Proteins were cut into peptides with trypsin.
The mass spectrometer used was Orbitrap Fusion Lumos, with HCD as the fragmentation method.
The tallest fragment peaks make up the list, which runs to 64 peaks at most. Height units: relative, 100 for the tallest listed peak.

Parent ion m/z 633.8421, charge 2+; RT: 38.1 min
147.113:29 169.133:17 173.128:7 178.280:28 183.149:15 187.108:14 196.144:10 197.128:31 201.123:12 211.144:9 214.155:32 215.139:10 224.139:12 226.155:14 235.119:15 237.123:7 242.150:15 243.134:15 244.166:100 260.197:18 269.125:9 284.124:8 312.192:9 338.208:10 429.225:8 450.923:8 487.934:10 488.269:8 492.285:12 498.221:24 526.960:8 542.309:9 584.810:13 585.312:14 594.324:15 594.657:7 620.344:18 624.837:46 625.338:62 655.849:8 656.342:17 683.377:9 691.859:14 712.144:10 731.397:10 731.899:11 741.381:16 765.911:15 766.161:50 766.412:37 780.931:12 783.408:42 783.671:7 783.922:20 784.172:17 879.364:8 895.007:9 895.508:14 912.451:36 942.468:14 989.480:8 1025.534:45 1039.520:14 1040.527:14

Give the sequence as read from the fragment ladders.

In neutral form, the 2+ precursor at m/z 633.8421 has a mass of 1265.670 Da.

We read the y series from the C-terminus, starting from water plus a proton (19.018):
y1 147.113: +128.095 = K
y2 260.197: +113.084 = L/I
y4 492.285: +232.088 = maybe M + T; order not shown
y5 620.344: +128.059 = Q
y6 783.408: +163.064 = Y
y7 912.451: +129.043 = E
y8 1025.534: +113.083 = L/I
Final y -> MH+: 241.14 = maybe L/I + Q; order not shown

Together the steps give {241.14}LEYQ{232.088}LK, with each open stretch written as its mass. L is written for L/I.

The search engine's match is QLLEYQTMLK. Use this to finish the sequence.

241.14 = QL (calculated 241.143)
232.088 = TM (calculated 232.088)
Calculated mass 1265.669 Da; observed 1265.670 Da.

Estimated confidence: high, 99%
Labelled peaks:
- 147.113: y1 +K
- 260.197: y2 +L
- 492.285: y4 +TM
- 620.344: y5 +Q
- 783.408: y6 +Y
- 912.451: y7 +E
- 1025.534: y8 +L
- 242.150: b2 +QL
- 224.139: b2-H2O
- 338.208: b3-NH3
- 989.480: b8-H2O
- 214.155: a2
- 624.837: precursor-H2O 2+
- 625.338: precursor-H2O 2+ 13C